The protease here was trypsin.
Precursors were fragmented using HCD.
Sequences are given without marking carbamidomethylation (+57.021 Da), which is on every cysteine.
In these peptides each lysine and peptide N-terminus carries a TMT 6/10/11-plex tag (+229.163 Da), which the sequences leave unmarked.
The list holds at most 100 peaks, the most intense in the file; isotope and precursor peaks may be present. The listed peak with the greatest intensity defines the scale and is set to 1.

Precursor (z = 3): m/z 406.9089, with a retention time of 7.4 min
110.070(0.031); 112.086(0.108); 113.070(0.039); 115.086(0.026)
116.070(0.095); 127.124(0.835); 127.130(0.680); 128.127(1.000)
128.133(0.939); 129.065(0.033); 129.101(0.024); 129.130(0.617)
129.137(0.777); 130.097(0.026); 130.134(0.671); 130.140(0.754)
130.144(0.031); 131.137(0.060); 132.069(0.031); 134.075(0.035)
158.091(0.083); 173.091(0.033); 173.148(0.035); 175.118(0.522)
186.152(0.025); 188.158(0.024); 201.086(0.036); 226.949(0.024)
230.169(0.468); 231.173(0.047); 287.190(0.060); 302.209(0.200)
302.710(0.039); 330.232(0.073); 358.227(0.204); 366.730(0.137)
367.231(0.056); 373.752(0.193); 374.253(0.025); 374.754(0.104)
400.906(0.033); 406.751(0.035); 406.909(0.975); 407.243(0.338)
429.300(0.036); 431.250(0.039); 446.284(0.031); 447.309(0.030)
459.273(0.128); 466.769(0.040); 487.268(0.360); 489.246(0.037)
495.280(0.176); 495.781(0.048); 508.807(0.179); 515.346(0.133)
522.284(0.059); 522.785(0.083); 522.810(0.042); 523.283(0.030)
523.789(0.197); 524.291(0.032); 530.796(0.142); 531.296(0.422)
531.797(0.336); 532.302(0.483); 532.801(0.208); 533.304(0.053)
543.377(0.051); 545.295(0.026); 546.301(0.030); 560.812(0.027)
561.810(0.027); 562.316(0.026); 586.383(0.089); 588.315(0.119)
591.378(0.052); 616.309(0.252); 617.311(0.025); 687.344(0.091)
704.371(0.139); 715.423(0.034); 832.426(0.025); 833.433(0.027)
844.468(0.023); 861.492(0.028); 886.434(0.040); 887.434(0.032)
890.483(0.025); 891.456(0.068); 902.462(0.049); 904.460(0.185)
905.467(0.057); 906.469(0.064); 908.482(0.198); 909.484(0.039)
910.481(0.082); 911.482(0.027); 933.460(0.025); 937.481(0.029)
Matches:
#1 GAEEAKR (prob. 0.99)
PTMs: only the fixed ones; Backbone bonds with an ion: 6 of 6; Observed mass: 1217.705 Da; Stretches of unproven order: none
Annotated peaks:
175.118 y1 +R
302.209 y3 2+ +AK
366.730 y4 2+ +E
861.492 y5 +E
431.250 y5 2+
466.769 y6 2+ +A
287.190 b1 +G
358.227 b2 +A
487.268 b3 +E
616.309 b4 +E
687.344 b5 +A
522.810 b6 2+ +K
158.091 y1-NH3
515.346 y2-NH3
586.383 y3-NH3
715.423 y4-NH3
844.468 y5-NH3
330.232 a2
459.273 a3
588.315 a4
400.906 parent-H2O 3+
406.909 parent 3+
112.086 immonium R-NH3
230.169 whole tag
127.124 reporter ion
127.130 reporter ion
128.127 reporter ion
128.133 reporter ion
129.130 reporter ion
129.137 reporter ion
130.134 reporter ion
130.140 reporter ion
130.144 reporter ion
131.137 reporter ion
231.173 whole tag iso1
302.710 y3 2+ iso1
367.231 y4 2+ iso1
407.243 parent 3+ iso1
617.311 b4 iso1